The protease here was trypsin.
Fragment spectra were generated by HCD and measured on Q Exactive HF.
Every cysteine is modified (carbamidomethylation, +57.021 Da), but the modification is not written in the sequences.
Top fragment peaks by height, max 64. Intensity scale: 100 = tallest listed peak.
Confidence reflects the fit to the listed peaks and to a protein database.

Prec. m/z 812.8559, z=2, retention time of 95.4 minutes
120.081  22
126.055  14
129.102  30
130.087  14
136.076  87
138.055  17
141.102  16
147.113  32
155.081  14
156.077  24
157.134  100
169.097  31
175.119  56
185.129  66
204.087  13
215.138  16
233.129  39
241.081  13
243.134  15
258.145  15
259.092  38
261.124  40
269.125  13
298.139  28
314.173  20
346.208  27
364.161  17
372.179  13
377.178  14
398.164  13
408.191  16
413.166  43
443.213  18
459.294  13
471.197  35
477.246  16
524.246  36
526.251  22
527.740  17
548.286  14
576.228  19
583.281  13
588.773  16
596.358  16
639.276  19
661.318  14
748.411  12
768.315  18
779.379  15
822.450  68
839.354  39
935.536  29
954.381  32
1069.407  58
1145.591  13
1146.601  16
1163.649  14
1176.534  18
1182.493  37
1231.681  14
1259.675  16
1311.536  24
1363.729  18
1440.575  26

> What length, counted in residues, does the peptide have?
Residue count: 14.

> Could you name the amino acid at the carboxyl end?
R, arginine.

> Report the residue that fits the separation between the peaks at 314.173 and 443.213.
The gap equals 129.040 and corresponds to glutamate (E), which has a residue mass of 129.043.

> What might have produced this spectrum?
AIEELDDAEDFSDR (almost certain)

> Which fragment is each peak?
a2 (157.134), b2 (185.129), y9 (1069.407), y1 (175.119), y7 (839.354), y10 (1182.493), y4 (524.246), y8 (954.381), y12 (1440.575), y11 (1311.536), imm(F) (120.081), b3 (314.173), y5 (639.276), y6 (768.315), b4 (443.213), y3 (377.178), internal IEE (372.179)
Another precursor seems to contribute: YPAEDILPEHIAQK, charge 2, m/z 812.42; its peaks: y1 (147.113), b2 (261.124), y3 (346.208), y4 (459.294), b5 (576.228), y7 (822.450), y8 (935.536), y10 (1163.649), y12 (1363.729)